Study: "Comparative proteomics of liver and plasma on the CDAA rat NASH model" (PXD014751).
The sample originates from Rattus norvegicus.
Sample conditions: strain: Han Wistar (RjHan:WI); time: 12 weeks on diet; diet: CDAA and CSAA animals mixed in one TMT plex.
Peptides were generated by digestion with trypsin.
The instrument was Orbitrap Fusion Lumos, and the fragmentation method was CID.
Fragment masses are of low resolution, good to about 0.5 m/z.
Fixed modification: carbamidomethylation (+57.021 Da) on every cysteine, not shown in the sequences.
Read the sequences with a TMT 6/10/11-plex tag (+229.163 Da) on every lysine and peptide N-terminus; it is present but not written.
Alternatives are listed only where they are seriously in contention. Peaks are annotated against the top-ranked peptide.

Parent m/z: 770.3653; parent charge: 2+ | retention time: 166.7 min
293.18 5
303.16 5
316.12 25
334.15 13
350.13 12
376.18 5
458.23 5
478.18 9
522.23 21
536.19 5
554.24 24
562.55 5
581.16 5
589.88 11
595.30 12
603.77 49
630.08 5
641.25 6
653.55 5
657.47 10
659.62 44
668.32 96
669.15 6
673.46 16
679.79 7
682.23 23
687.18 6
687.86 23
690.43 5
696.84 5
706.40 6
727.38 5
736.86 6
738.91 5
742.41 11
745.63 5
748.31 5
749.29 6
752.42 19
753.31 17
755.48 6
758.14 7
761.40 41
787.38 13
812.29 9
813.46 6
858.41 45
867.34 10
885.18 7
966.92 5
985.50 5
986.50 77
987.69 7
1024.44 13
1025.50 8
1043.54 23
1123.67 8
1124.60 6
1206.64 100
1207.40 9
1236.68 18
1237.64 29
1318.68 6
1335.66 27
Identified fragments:
334.15: y2
554.24: y4
682.23: y5
753.31: y6
867.34: y7
458.23: b2
673.46: b4
787.38: b5
858.41: b6
986.50: b7
1043.54: b8
1206.64: b9
1335.66: b10
316.12: y2-H2O
536.19: y4-H2O
1318.68: b10-NH3
761.40: precursor-H2O++
987.69: b7 isotope
ID: LDSQNAQGYEW - firm
Mods: only the fixed ones
Formula: C65[13C]4H99N16[15N]O23
Precursor mass error: -2.8 ppm
Matched intensity: 46%
Protein's organism: Rattus norvegicus
Neutral mass: 1538.716 Da
Termini: one end was not made by the enzyme